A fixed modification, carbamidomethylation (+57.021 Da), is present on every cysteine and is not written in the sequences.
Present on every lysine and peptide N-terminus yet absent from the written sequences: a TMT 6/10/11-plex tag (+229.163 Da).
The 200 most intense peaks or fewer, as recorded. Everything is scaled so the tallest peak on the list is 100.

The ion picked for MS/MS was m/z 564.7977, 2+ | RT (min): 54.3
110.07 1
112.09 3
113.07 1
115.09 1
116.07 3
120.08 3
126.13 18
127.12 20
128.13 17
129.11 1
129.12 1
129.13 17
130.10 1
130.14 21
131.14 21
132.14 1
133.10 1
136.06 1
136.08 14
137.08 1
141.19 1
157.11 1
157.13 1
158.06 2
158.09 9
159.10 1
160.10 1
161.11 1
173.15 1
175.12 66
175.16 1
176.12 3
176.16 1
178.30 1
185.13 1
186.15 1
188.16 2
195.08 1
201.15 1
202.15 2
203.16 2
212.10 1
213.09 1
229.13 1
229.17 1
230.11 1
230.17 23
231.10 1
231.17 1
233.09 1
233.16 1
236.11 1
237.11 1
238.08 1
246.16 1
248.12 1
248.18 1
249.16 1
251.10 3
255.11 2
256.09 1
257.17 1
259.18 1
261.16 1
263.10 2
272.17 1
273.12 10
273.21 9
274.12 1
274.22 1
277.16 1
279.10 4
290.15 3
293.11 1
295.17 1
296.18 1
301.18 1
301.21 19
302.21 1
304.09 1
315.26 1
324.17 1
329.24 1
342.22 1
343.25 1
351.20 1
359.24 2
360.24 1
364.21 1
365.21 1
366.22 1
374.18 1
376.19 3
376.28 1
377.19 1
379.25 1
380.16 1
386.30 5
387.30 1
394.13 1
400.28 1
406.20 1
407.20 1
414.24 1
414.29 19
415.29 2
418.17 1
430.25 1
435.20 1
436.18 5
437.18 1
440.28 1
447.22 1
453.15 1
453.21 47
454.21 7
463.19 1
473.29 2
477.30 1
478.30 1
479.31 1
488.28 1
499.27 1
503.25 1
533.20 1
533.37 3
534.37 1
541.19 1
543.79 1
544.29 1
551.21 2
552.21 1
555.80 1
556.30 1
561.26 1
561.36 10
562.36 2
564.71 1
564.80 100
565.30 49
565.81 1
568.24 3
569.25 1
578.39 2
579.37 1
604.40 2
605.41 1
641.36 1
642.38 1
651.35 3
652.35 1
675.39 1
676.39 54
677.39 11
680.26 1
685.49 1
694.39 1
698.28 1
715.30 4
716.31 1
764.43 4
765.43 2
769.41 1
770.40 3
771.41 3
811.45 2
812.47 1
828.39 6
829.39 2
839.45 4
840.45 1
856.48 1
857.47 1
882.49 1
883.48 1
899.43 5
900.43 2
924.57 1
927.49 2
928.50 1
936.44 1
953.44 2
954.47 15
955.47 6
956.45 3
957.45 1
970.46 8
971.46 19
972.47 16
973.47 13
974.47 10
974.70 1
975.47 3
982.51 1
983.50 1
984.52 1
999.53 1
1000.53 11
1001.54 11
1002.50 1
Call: ALFDYDR (0.99)
Mods: only the fixed ones
Elemental formula: C49[13C]4H78N11[15N]O15
Theoretical neutral mass: 1127.5814 Da
Neutral mass: 1127.581 Da
Residues the ladder does not order: none
Annotation:
  112.09 immonium R-NH3
  120.08 immonium F
  126.13 reporter
  127.12 reporter
  128.13 reporter
  129.11 immonium R
  129.13 reporter
  130.14 reporter
  131.14 reporter
  132.14 reporter iso1
  136.08 immonium Y
  137.08 immonium Y iso1
  157.11 y1-H2O
  158.09 y1-NH3
  175.12 y1
  176.12 y1 iso1
  230.17 whole tag
  231.17 whole tag iso1
  233.16 internal-LF-CO
  251.10 internal-DY-CO
  261.16 internal-LF
  263.10 internal-FD
  273.12 y2-NH3
  273.21 a1
  274.12 y2-NH3 iso1
  274.22 a1 iso1
  279.10 internal-DY
  290.15 y2
  301.21 b1
  302.21 b1 iso1
  376.19 internal-LFD
  377.19 internal-LFD iso1
  386.30 a2
  387.30 a2 iso1
  394.13 internal-DYD
  414.29 b2
  415.29 b2 iso1
  435.20 y3-H2O
  436.18 y3-NH3
  437.18 y3-NH3 iso1
  453.21 y3
  454.21 y3 iso1
  533.37 a3
  534.37 a3 iso1
  541.19 internal-FDYD
  551.21 y4-NH3
  552.21 y4-NH3 iso1
  561.36 b3
  562.36 b3 iso1
  564.80 precursor^2+
  565.30 precursor^2+ iso1
  565.81 precursor^2+ iso2
  568.24 y4
  676.39 b4
  677.39 b4 iso1
  698.28 y5-NH3
  715.30 y5
  716.31 y5 iso1
  811.45 a5
  828.39 y6
  829.39 y6 iso1
  839.45 b5
  840.45 b5 iso1
  954.47 b6
  955.47 b6 iso1

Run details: Species in the dataset: Homo sapiens and Mus musculus. Sample details: method: TMT isobaric labelling, high pH reversed-phase fractionation, nanoLC-MS/MS DDA; fraction: fraction 11. The proteins underwent trypsin digestion. Fragmentation technique: HCD.